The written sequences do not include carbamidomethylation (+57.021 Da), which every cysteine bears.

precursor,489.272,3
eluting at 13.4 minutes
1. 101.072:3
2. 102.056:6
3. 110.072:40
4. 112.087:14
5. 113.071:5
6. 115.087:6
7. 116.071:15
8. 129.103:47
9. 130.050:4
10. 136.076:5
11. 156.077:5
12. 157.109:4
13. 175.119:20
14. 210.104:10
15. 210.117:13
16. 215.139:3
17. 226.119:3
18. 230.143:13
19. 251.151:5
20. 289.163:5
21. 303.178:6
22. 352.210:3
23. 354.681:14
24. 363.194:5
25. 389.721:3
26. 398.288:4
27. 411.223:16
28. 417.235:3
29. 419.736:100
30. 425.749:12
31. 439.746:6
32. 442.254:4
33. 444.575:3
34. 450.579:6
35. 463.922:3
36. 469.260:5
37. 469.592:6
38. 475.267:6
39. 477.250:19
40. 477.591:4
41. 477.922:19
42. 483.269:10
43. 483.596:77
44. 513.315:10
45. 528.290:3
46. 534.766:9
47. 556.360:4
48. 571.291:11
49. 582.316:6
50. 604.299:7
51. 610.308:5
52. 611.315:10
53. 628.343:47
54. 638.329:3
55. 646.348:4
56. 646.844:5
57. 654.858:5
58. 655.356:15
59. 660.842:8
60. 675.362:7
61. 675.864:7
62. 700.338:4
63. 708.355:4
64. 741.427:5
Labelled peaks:
y1 +R: 175.119
y2 +Q: 303.178
y3²⁺ +R: 230.143
y5²⁺ +HE: 363.194
y6²⁺ +L: 419.736
y7²⁺ +D: 477.250
y8²⁺ +D: 534.766
b3 +KLR: 398.288
b4 +D: 513.315
b5 +D: 628.343
b6 +L: 741.427
b7²⁺ +H: 439.746
b9²⁺ +ER: 582.316
b10²⁺ +Q: 646.348
y1-H2O: 157.109
y3-NH3: 442.254
y4-NH3: 571.291
y5-NH3: 708.355
y5-NH3²⁺: 354.681
y6-NH3²⁺: 411.223
y9-NH3²⁺: 604.299
y10-NH3²⁺: 660.842
b5-NH3: 611.315
parent-H2O³⁺: 483.269
parent-NH3³⁺: 483.596
internal LH: 251.151
imm(Q): 101.072
imm(E): 102.056
imm(H): 110.072
imm(R-NH3): 112.087
Best match: KLRDDLHERQR
Reliability: confident
Lower-ranked matches: -
Chemical formula: C60H104N24O19; Theoretical neutral mass: 1464.7910 Da; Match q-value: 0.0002

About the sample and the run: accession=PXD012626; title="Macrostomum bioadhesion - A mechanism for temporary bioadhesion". Sample origin: Macrostomum lignano. Protease: Lys-N. Peptides were fragmented with HCD and the spectra were recorded on Q Exactive.